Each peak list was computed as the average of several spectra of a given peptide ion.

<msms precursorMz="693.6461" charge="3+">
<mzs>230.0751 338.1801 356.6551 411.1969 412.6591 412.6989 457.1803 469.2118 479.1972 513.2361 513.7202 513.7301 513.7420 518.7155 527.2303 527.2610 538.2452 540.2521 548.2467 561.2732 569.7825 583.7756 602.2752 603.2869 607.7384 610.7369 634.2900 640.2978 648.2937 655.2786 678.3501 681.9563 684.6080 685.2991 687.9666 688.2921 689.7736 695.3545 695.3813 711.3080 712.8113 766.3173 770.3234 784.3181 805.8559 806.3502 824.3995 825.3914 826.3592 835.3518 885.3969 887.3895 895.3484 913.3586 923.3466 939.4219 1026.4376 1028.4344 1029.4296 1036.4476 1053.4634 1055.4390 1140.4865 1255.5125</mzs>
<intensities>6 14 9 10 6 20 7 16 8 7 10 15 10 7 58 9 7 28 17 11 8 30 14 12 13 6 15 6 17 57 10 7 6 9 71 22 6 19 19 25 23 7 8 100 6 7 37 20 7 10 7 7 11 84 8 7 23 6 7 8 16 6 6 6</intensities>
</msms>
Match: SSHVHYLN(deam)NLEEDAMYR
Confidence: 0.90
Other candidates: SSHVHYLNN(deam)LEEDAMYR (confidence 0.10)
Modified residues: deamidation on N8
Chemical formula: C89H131N25O31S
Calculated mass: 2077.9164 Da
Backbone bonds with an ion: 12 of 16
Residues the ladder does not order: S1-V4, Y16-R17
Identified fragments (first sequence):
230.0751,int(N(deam)N)
338.1801,y2+
411.1969,b4+
412.6989,b7++
457.1803,y7++
469.2118,y3+
513.7301,y8++
518.7155,b9-NH3++
527.2303,b9++
540.2521,y4+
548.2467,b5+
583.7756,b10++
648.2937,b11++
655.2786,y5+
687.9666,parent-NH3+++
688.2921,parent-NH3+++ iso1
711.3080,b6+
712.8113,b12++
766.3173,y12++
770.3234,b13++
784.3181,y6+
805.8559,b14++
806.3502,b14++ iso1
824.3995,b7+
825.3914,b7+ iso1
826.3592,y13-NH3++
895.3484,y7-H2O+
913.3586,y7+
939.4219,b8+
1026.4376,y8+
1036.4476,b9-NH3+
1053.4634,b9+
1140.4865,y9+
1255.5125,y10+

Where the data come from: Species of origin: Zea mays. Fragmentation technique: CID.